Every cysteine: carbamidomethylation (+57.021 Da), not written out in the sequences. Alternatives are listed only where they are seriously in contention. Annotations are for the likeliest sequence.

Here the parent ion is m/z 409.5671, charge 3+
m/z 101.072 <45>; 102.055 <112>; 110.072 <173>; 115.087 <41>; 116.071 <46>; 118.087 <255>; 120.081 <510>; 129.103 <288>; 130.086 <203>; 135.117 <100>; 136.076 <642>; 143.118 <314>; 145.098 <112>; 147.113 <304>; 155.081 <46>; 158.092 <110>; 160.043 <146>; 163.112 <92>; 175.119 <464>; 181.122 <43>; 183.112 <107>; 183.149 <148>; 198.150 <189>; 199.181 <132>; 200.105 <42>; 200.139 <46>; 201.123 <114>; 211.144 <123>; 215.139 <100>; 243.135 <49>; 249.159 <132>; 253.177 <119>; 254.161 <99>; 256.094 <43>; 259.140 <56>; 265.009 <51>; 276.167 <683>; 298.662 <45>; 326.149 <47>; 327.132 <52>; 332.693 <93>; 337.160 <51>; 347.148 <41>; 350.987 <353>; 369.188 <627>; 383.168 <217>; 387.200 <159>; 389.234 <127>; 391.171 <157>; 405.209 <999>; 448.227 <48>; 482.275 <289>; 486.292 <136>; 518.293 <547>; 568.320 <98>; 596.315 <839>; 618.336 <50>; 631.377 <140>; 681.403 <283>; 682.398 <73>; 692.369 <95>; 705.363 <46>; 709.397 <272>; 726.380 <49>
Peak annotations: y1 +R (175.119) | y2 +T (276.167) | y3 +E (405.209) | y4 +I (518.293) | y5 +L (631.377) | b2 +RP (254.161) | b3 +D (369.188) | b4 +I (482.275) | b5 +N (596.315) | b5++ (298.662) | b6 +L (709.397) | y1-NH3 (158.092) | y2-NH3 (259.140) | y3-H2O (387.200) | b6-NH3 (692.369) | a5 (568.320) | a6 (681.403) | internal IE-CO (215.139) | internal IE (243.135) | immonium E (102.055)
Top hit: RPDINLIETR
Confidence: firm, 99%
Competing matches: none close
PTMs: none; Elemental formula: C52H91N17O17; Calculated mass: 1225.6779 Da; Observed mass: 1225.679 Da

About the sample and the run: Digested with trypsin. Instrument: Q Exactive HF, HCD.